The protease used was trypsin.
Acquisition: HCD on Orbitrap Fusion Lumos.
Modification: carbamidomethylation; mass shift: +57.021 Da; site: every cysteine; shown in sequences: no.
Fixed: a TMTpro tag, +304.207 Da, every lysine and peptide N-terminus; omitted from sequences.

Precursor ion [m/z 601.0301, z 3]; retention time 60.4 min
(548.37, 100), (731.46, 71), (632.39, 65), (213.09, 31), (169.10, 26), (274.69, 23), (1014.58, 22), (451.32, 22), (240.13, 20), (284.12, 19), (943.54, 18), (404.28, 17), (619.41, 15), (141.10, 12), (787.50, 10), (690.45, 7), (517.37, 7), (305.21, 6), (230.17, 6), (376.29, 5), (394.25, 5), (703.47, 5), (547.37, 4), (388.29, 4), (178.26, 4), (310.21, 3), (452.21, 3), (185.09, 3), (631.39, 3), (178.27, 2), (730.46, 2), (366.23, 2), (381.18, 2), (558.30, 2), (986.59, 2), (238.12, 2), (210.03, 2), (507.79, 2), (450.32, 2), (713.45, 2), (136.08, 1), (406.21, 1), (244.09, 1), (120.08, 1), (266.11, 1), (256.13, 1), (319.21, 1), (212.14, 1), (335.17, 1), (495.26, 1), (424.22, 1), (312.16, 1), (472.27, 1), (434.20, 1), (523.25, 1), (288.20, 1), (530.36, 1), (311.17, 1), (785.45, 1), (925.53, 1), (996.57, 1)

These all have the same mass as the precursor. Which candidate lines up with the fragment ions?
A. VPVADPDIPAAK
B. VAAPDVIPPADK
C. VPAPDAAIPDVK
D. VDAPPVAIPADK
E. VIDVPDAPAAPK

It is E, VIDVPDAPAAPK.

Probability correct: 99%
Peak assignments: 141.10 = internal-AP-CO; 169.10 = internal-AP; 185.09 = internal-PD-CO; 213.09 = internal-PD; 240.13 = internal-APA; 274.69 = y2^2; 284.12 = internal-PDA; 305.21 = intact tag; 310.21 = y3^2; 311.17 = internal-APAA; 312.16 = internal-DVP; 376.29 = a1; 381.18 = internal-PDAP; 394.25 = y5^2; 404.28 = b1; 451.32 = y1; 452.21 = internal-PDAPA; 517.37 = b2; 523.25 = internal-PDAPAA; 530.36 = y2-H2O; 548.37 = y2; 619.41 = y3; 632.39 = b3; 690.45 = y4; 703.47 = a4; 713.45 = b4-H2O; 731.46 = b4; 787.50 = y5; 925.53 = b6-H2O; 943.54 = b6; 986.59 = a7; 996.57 = b7-H2O; 1014.58 = b7